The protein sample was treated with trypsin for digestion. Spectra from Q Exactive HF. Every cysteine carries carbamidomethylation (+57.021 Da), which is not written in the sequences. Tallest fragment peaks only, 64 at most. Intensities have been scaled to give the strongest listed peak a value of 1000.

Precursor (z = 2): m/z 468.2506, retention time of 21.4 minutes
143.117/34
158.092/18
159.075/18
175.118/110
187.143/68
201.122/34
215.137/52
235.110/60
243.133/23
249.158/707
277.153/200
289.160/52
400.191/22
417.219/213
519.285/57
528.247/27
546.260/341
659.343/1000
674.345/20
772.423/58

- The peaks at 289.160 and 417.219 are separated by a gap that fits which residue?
  Delta = 128.059; match: glutamine (Q) (residue mass 128.059).

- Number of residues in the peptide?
  Number of residues: 8.

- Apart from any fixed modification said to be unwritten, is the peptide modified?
  The answer is no.

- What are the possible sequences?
    YILEQGGR | 99%

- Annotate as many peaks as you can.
  175.12,y1
289.16,y3
417.22,y4
546.26,y5
659.34,y6
772.42,y7
277.15,b2
158.09,y1-NH3
400.19,y4-NH3
528.25,y5-H2O
249.16,a2
215.14,int(LE-CO)
243.13,int(LE)

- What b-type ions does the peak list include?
  b2.

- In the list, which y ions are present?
  y1, y3, y4, y5, y6 and y7.